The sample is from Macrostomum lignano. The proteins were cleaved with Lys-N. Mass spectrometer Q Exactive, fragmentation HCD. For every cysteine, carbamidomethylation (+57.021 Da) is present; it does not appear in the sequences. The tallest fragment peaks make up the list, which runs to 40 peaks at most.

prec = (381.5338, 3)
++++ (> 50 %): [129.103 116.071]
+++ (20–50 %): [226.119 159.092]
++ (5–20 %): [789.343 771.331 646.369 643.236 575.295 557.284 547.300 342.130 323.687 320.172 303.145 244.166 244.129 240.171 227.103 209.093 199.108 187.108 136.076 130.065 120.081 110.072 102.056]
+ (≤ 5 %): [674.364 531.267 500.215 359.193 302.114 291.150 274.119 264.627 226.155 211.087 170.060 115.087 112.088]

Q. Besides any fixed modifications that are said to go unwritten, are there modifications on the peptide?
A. No, nothing to report.

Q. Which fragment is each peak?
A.
129.103,b2^2+
116.071,y1
159.092,imm. W
342.130,PED internal
244.129,DK internal
643.236,PEDWD internal
227.103,PE internal
240.171,b2-NH3
244.166,y2
102.056,imm. E
199.108,PE-CO internal
209.093,PE-H2O internal
789.343,y6
771.331,y6-H2O
302.114,DW internal
359.193,y3
226.155,y2-H2O
264.627,y4-NH3^2+
274.119,DW-CO internal
291.150,b5-NH3^2+

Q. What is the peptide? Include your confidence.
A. KKPEDWDKP (prob. 99%)

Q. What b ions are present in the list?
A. b2.